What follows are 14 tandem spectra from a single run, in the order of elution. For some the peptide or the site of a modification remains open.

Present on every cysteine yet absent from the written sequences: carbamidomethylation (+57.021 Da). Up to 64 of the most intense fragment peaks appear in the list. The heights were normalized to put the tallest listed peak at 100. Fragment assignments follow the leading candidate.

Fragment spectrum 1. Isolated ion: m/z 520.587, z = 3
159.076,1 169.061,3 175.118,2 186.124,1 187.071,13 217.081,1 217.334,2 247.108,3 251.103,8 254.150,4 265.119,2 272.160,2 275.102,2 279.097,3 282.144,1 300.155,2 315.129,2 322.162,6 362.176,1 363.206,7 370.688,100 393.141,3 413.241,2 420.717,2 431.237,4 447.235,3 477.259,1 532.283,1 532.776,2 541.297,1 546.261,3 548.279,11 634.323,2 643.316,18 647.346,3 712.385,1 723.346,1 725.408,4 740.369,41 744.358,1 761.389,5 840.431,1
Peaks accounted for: 363.206 (y(6)++), 725.408 (y(6)+), 265.119 (a(2)+), 532.776 (y(9)-NH3++), 634.323 (y(11)++), 420.717 (y(7)++), 275.102 (b(2)-H2O+), 840.431 (y(7)+), 532.283 (y(9)-H2O++), 541.297 (y(9)++), 477.259 (y(8)++)
Sequence: EYGEQIDPSTHRK (90%)
Formula: C66H102N20O24
Monoisotopic mass: 1558.7376 Da
Protein match: Canopy 2 homolog (Zebrafish) (CNPY2, Q1LZ72)
Neutral mass: 1558.739 Da
Residues the ladder does not order: E1-Y2, G3-E4, P8-K13
Probably co-isolated: EGIPPDQQR, 2+, precursor 520.26. Ions: 175.118 (y(1)+), 187.071 (b(2)+), 300.155 (b(3)+), 431.237 (y(3)+), 546.261 (y(4)+), 643.316 (y(5)+), 740.369 (y(6)+)

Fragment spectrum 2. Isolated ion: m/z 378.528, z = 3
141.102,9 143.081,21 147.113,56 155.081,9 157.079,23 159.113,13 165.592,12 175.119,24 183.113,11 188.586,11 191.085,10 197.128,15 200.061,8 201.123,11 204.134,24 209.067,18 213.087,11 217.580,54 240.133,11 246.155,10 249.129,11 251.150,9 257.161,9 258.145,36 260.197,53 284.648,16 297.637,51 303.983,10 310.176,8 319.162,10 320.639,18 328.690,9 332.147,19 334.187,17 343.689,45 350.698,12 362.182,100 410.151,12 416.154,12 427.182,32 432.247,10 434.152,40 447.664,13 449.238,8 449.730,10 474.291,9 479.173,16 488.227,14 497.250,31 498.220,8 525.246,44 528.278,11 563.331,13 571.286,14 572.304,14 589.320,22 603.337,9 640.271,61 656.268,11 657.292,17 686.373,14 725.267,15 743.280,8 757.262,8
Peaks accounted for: 147.113 (y(1)+), 204.134 (y(2)+), 157.079 (b(3)-H2O++), 319.162 (y(3)+), 432.247 (y(4)+)
Sequence: SDKLEELDGK (90%)
Formula: C47H80N12O20
Monoisotopic mass: 1132.5612 Da
Protein match: EMILIN-2 (EMILIN2, A0A3Q1LL18)
Neutral mass: 1132.562 Da
Residues the ladder does not order: S1-E6
Probably co-isolated: APDVDIK, 2+, precursor 379.21. Ions: 260.197 (y(2)+), 474.291 (y(4)+), 498.220 (b(5)+), 589.320 (y(5)+), 686.373 (y(6)+)

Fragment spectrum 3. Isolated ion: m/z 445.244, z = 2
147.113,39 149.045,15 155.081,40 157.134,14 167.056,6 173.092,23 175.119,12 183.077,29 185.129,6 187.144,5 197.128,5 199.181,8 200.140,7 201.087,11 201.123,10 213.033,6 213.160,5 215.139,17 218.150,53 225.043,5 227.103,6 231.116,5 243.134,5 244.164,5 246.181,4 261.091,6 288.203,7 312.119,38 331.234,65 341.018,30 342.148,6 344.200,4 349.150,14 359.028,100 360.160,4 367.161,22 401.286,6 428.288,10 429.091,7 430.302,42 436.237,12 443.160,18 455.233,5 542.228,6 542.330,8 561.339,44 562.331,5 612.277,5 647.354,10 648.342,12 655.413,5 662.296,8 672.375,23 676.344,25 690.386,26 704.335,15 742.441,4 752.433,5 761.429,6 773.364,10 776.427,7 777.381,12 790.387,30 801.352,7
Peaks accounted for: 331.234 (y(3)+), 218.150 (y(2)+), 147.113 (y(1)+), 436.237 (prec-H2O++), 201.123 (y(2)-NH3+), 428.288 (y(4)+), 542.330 (y(5)+), 200.140 (y(2)-H2O+), 542.228 (b(5)-NH3+), 655.413 (y(6)+), 742.441 (y(7)+)
Sequence: M(+15.99)SLNPIAK (99%)
Formula: C38H68N10O12S
Monoisotopic mass: 888.4739 Da
Protein match: Rho GTPase-activating protein 36 (ARHGAP36, A7MB27)
Neutral mass: 888.473 Da
Residues the ladder does not order: none

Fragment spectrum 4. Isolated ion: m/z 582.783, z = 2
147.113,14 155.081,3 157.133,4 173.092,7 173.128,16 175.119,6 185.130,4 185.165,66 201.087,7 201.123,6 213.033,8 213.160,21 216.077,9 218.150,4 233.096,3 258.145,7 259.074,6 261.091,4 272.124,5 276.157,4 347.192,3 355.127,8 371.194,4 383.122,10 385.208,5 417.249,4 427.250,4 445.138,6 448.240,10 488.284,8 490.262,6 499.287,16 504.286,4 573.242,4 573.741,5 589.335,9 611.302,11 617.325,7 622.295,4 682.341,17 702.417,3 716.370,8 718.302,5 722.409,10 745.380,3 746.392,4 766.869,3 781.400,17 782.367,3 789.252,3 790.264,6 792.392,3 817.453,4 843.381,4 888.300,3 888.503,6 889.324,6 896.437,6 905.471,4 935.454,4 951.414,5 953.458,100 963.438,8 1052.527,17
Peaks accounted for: 589.335 (y(5)+), 490.262 (y(4)+), 259.074 (b(2)-H2O+), 175.119 (y(1)+), 445.138 (b(4)-H2O+), 817.453 (y(7)+), 702.417 (y(6)+)
Sequence: EM(+15.99)ADIVEVSR (90%)
Formula: C47H81N13O19S
Monoisotopic mass: 1163.5492 Da
Protein match: Cingulin like 1 (CGNL1, G5E5V6)
Neutral mass: 1163.551 Da
Residues the ladder does not order: E1-A3, E7-S9
Probably co-isolated: IVGDVAYTEAK, 2+, precursor 583.31. Ions: 147.113 (y(1)+), 213.160 (b(2)+), 218.150 (y(2)+), 347.192 (y(3)+), 385.208 (b(4)+), 448.240 (y(4)+), 611.302 (y(5)+), 682.341 (y(6)+), 896.437 (y(8)+), 953.458 (y(9)+), 1052.527 (y(10)+)

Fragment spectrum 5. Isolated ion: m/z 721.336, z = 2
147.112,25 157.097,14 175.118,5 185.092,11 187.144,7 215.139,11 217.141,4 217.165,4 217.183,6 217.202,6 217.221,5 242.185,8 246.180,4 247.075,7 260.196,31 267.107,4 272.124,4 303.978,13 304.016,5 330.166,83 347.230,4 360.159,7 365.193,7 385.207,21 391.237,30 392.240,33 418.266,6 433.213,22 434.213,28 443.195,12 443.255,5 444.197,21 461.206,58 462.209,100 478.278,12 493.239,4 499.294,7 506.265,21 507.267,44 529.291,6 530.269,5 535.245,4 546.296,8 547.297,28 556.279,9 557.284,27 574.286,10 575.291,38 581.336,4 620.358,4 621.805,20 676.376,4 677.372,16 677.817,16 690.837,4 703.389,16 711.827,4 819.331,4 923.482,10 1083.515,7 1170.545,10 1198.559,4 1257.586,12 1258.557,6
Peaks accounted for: 147.112 (y(1)+), 677.817 (y(12)++), 157.097 (a(2)+), 1257.586 (y(11)+), 185.092 (b(2)+), 1170.545 (y(10)+), 923.482 (y(8)+), 1083.515 (y(9)+), 418.266 (y(4)+), 246.180 (y(2)+), 347.230 (y(3)+), 581.336 (y(5)+), 272.124 (b(3)+)
Sequence: SPSSCNDLYATVK (90%)
Formula: C60H96N16O23S
Monoisotopic mass: 1440.6555 Da
Protein match: Phosphoprotein membrane anchor with glycosphingolipid microdomains 1 (PAG1, F1MQC1)
Neutral mass: 1440.657 Da
Residues the ladder does not order: N6-L8

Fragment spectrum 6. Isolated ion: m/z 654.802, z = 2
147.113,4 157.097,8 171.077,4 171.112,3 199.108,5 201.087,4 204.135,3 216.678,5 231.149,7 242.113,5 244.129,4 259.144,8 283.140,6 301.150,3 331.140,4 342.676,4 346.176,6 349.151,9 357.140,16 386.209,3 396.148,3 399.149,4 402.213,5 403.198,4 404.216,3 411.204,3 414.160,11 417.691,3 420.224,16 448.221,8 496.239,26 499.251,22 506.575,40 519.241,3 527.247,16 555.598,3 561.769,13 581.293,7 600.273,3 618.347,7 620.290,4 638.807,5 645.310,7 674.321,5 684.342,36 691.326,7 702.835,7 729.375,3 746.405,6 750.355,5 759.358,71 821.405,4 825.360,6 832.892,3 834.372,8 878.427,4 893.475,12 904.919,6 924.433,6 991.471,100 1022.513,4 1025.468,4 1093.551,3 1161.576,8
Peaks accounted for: 561.769 (y(10)++), 825.360 (y(7)+), 924.433 (y(8)+), 147.113 (y(1)+), 1025.468 (y(9)+)
Sequence: ADPTVESEDAFK (90%)
Formula: C56H85N13O23
Monoisotopic mass: 1307.5881 Da
Protein match: Mortality factor 4-like protein 2 (MORF4L2, A6H7C1)
Neutral mass: 1307.589 Da
Residues the ladder does not order: A1-D2, E6-F11

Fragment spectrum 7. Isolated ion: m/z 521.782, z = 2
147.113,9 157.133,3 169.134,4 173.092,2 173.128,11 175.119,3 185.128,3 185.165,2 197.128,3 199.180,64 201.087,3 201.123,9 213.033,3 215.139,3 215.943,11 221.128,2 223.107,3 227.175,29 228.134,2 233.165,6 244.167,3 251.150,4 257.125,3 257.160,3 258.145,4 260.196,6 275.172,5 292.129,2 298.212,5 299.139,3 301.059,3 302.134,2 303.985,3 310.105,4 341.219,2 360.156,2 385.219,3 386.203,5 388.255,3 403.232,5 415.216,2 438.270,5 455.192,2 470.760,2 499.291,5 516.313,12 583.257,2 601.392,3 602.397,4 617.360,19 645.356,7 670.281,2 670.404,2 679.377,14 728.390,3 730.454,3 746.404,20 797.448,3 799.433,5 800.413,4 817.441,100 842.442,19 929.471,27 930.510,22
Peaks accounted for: 929.471 (y(7)+), 842.442 (y(6)+), 679.377 (y(5)+), 516.313 (y(4)+), 173.128 (a(2)+), 201.123 (b(2)+), 147.113 (y(1)+), 260.196 (y(2)+), 499.291 (y(4)-NH3+), 388.255 (y(3)+), 455.192 (int(YYQ))
Sequence: ISYYQQIK (99%)
Formula: C49H75N11O14
Monoisotopic mass: 1041.5495 Da
Protein match: Nesprin-2 (SYNE2, F1MF78)
Neutral mass: 1041.549 Da
Residues the ladder does not order: none
Probably co-isolated: LLAETLQQK, 2+, precursor 522.31. Ions: 227.175 (b(2)+), 275.172 (y(2)+), 298.212 (b(3)+), 403.232 (y(3)+), 617.360 (y(5)+), 746.404 (y(6)+), 817.441 (y(7)+)

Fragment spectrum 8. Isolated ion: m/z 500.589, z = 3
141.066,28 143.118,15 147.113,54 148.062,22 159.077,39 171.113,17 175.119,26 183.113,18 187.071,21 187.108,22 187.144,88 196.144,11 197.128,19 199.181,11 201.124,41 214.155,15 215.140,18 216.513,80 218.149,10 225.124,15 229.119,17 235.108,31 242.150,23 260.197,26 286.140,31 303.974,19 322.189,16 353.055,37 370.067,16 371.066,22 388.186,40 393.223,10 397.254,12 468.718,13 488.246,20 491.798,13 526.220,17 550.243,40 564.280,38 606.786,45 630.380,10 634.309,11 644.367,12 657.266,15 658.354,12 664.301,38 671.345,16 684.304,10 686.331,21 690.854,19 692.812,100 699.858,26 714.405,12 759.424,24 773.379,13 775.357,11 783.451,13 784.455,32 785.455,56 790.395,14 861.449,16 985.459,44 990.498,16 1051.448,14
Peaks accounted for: 187.144 (y(3)++), 147.113 (y(1)+), 159.077 (b(2)+), 564.280 (y(9)++), 141.066 (b(2)-H2O+), 699.858 (y(12)++), 260.197 (y(2)+), 690.854 (y(12)-H2O++), 990.498 (y(8)+), 671.345 (y(11)++), 861.449 (y(7)+), 773.379 (y(6)-NH3+), 630.380 (y(5)+)
Sequence: TGTLHEACEQLLK (99%)
Formula: C63H106N18O22S
Monoisotopic mass: 1498.7450 Da
Protein match: Conserved oligomeric Golgi complex subunit 3 (COG3, E1BGA6)
Neutral mass: 1498.745 Da
Residues the ladder does not order: T3-L4, A7-C8, E9-Q10

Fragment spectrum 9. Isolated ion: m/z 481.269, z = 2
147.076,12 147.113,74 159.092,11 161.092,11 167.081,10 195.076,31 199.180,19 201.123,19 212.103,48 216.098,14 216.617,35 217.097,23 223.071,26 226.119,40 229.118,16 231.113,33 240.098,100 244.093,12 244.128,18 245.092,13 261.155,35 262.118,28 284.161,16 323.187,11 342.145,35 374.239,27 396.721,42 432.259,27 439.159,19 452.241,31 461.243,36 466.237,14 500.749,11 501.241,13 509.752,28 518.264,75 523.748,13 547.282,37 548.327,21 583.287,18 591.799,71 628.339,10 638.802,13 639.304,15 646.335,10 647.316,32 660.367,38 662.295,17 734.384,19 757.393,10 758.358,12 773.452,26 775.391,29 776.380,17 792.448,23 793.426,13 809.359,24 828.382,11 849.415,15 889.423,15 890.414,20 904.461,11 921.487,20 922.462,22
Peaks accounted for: 660.367 (y(6)+), 547.282 (y(5)+), 432.259 (y(4)+), 773.452 (y(7)+), 284.161 (b(3)-H2O+), 161.092 (a(2)+)
Sequence: TSLLDTGVR (90%)
Formula: C40H72N12O15
Monoisotopic mass: 960.5240 Da
Protein match: Double PHD fingers 3 (DPF3, A0ABI0P5R0)
Neutral mass: 960.523 Da
Residues the ladder does not order: T1-S2, T6-R9

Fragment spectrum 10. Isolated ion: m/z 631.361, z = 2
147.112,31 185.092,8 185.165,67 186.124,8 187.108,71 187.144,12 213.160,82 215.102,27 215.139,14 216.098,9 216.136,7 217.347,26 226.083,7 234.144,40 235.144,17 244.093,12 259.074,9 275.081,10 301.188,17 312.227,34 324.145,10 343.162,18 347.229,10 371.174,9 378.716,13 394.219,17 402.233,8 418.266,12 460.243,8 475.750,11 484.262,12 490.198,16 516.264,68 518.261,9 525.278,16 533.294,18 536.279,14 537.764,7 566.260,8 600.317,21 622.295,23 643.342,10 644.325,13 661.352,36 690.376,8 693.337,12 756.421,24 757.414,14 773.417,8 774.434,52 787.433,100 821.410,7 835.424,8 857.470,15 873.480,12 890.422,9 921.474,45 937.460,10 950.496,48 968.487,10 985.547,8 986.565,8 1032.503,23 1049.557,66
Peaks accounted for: 787.433 (y(7)+), 213.160 (b(2)+), 185.165 (a(2)+), 1049.557 (y(9)+), 950.496 (y(8)+), 312.227 (b(3)+), 147.112 (y(1)+), 394.219 (y(7)++), 525.278 (y(9)++), 475.750 (y(8)++), 773.417 (b(7)+), 690.376 (y(6)+)
Sequence: VIVYPSNQTLK (99%)
Formula: C58H96N14O17
Monoisotopic mass: 1260.7078 Da
Protein match: Probable tRNA(His) guanylyltransferase (THG1L, Q05B50)
Neutral mass: 1260.707 Da
Residues the ladder does not order: V1-I2, S6-N7, Q8-L10
Probably co-isolated: DVQM(+15.99)LQDAISK, 2+, precursor 632.32. Ions: 215.102 (b(2)+), 234.144 (y(2)+), 343.162 (b(3)+), 347.229 (y(3)+), 418.266 (y(4)+), 490.198 (b(4)+), 533.294 (y(5)+), 661.352 (y(6)+), 774.434 (y(7)+), 921.474 (y(8)+)

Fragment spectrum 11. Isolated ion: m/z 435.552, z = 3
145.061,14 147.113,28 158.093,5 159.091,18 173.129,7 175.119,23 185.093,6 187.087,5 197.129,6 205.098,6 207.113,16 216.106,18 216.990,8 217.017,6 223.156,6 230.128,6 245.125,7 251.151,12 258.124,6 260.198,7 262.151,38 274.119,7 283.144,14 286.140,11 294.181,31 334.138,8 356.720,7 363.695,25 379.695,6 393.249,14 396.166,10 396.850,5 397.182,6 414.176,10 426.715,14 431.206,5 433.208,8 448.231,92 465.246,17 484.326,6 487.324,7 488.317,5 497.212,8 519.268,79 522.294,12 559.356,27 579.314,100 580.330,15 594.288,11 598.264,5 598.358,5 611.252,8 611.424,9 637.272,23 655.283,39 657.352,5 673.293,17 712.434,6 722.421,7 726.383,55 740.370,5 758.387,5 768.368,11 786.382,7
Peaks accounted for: 448.231 (y(3)+), 519.268 (y(4)+), 655.283 (b(6)-H2O+), 262.151 (y(2)+), 175.119 (y(1)+), 216.106 (y(3)-NH3++), 159.091 (Imm-W), 673.293 (b(6)+), 768.368 (b(7)-H2O+), 414.176 (b(3)+), 396.166 (b(3)-H2O+), 497.212 (b(4)-H2O+), 245.125 (y(2)-NH3+), 786.382 (b(7)+), 397.182 (int(HTTG)), 758.387 (a(7)+), 158.093 (y(1)-NH3+), 598.264 (b(5)-H2O+), 431.206 (y(3)-NH3+)
Sequence: EFHTTGLAWSR (99%)
Formula: C59H85N17O17
Monoisotopic mass: 1303.6309 Da
Protein match: Adenylyl cyclase-associated protein 1 (CAP1, Q3SYV4)
Neutral mass: 1303.634 Da
Residues the ladder does not order: E1-H3, T4-G6

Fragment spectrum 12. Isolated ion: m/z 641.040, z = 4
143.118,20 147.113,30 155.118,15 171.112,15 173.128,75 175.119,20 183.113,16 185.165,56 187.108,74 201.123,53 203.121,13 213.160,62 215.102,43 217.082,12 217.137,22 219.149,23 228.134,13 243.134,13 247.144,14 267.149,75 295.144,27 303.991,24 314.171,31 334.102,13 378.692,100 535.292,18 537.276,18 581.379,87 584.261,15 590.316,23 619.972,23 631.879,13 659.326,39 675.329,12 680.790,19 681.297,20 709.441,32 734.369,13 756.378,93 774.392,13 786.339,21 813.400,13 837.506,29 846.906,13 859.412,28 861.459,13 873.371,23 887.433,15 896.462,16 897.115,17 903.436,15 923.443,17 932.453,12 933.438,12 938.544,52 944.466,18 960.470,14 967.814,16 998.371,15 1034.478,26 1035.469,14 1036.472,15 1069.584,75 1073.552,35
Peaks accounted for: 378.692 (y(6)++), 756.378 (y(6)+), 267.149 (a(2)+), 659.326 (y(5)+), 295.144 (b(2)+), 175.119 (y(1)+)
Sequence: FFLSDGHESPPPYSEDPPYSHR (60%)
Neutral mass: 2560.131 Da

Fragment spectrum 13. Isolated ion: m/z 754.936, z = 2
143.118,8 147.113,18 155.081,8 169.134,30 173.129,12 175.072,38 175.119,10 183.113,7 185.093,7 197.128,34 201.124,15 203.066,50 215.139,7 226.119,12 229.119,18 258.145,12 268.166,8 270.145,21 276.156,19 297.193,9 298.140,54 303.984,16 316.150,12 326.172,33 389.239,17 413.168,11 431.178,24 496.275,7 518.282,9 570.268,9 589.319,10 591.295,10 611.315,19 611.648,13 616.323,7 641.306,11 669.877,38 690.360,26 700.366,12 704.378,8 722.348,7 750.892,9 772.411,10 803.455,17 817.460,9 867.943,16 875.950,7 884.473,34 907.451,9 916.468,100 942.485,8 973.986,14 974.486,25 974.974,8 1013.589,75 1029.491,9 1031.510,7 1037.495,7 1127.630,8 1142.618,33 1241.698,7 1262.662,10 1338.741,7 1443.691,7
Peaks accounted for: 1013.589 (y(9)+), 298.140 (int(LSD-H2O)), 669.877 (y(12)++), 326.172 (int(PVE)), 1142.618 (y(10)+), 147.113 (y(1)+), 389.239 (y(3)+), 316.150 (int(LSD)), 591.295 (y(5)+), 817.460 (y(7)+), 143.118 (a(2)+), 704.378 (y(6)+), 268.166 (b(3)+), 496.275 (b(5)+), 1338.741 (y(12)+), 1241.698 (y(11)+)
Sequence: GLPVEPVLLSDELK (90%); or GLPVEPVLLSDLEK (10%)
These differ by one swap of neighbours.
Formula: C69H117N15O22
Monoisotopic mass: 1507.8498 Da
Protein match: Diphosphomevalonate decarboxylase (MVD, Q0P570)
Neutral mass: 1507.857 Da
Residues the ladder does not order: G1-L2, P6-V7, S10-D11, E12-L13

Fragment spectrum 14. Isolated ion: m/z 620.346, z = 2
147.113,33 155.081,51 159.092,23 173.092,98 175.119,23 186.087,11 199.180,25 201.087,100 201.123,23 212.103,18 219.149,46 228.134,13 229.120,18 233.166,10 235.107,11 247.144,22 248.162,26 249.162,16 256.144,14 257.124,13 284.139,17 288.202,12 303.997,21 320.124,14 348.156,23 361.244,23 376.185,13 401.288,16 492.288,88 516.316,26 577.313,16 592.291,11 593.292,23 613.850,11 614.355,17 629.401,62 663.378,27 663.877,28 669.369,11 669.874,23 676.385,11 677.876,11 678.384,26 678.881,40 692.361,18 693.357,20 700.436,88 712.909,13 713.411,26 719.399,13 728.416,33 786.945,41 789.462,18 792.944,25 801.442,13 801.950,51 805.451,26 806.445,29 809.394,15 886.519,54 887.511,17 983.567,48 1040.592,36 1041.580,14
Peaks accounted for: 700.436 (y(6)+), 492.288 (y(8)++), 629.401 (y(5)+), 886.519 (y(7)+), 983.567 (y(8)+), 1040.592 (y(9)+), 516.316 (y(4)+), 175.119 (y(1)+), 159.092 (Imm-W), 593.292 (b(7)-H2O+), 401.288 (y(3)+), 257.124 (b(4)+), 288.202 (y(2)+)
Sequence: GAAGPWALDLLR (99%)
Formula: C57H90N16O15
Monoisotopic mass: 1238.6772 Da
Protein match: Large ribosomal subunit protein uL15m (MRPL15, Q0VC21)
Neutral mass: 1238.677 Da
Residues the ladder does not order: G1-A3

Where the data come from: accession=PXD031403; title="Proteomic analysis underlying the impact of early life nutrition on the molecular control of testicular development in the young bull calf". In terms of species, the sample is from Bos taurus. Testis tissue homogenized, digested with PreOmics iST kit; label-free DDA on Q Exactive HF-X with M-Class UPLC, C18 column, 85 min gradient. Conditions of this sample: material: testes parenchyma. The proteins had been digested by trypsin. Precursors were fragmented using HCD.